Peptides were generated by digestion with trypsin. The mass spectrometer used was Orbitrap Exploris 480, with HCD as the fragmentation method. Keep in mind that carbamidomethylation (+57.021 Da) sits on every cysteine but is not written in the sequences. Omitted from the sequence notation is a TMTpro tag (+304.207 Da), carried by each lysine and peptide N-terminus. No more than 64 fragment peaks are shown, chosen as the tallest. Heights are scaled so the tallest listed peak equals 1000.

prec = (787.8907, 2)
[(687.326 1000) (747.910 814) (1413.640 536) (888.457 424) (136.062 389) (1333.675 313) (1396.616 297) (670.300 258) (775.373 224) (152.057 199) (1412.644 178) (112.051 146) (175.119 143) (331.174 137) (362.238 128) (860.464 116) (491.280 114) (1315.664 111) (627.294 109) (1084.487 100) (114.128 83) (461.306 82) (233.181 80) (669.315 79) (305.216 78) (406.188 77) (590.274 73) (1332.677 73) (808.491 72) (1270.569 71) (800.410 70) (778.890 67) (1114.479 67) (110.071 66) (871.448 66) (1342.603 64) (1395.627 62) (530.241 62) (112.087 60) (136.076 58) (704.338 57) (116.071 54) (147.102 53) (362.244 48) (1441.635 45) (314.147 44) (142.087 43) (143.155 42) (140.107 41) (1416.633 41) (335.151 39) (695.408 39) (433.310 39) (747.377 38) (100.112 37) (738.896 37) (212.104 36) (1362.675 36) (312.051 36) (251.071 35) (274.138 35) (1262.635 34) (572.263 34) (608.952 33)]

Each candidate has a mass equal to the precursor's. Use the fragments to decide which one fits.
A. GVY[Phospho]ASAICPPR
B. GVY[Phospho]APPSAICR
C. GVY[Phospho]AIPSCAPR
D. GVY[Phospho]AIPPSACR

(D)

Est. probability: 99%
Peak annotations:
175.119,y1
335.151,y2
406.188,y3
590.274,y5
687.326,y6
800.410,y7
871.448,y8
1114.479,y9
362.238,b1
461.306,b2
704.338,b3
775.373,b4
888.457,b5
572.263,y5-H2O
669.315,y6-H2O
670.300,y6-NH3
433.310,a2
747.377,a4
860.464,a5
778.890,precursor-H2O++
112.087,immonium R-NH3
136.076,immonium Y
305.216,intact tag